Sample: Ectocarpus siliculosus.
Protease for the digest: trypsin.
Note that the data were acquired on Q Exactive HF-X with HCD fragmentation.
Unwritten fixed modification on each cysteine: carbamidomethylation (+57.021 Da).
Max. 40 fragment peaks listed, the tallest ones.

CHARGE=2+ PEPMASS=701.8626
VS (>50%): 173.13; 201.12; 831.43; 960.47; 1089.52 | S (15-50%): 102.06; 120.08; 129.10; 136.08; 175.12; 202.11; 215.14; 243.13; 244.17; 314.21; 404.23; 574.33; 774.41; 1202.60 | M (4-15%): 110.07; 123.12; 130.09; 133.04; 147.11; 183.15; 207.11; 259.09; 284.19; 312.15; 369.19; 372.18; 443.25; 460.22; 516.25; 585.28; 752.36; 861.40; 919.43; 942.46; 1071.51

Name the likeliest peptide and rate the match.
SLLEEGAEGLTQR
Estimated probability: 0.99

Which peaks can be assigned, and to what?
| m/z | ion |
|---|---|
| 175.12 | y1 |
| 404.23 | y3 |
| 574.33 | y5 |
| 774.41 | y7 |
| 831.43 | y8 |
| 960.47 | y9 |
| 1089.52 | y10 |
| 1202.60 | y11 |
| 201.12 | b2 |
| 314.21 | b3 |
| 443.25 | b4 |
| 942.46 | y9-H2O |
| 1071.51 | y10-H2O |
| 173.13 | a2 |
| 215.14 | int(LT) |
| 243.13 | int(LE) |
| 259.09 | int(EE) |
| 372.18 | int(LEE) |
| 102.06 | E immonium |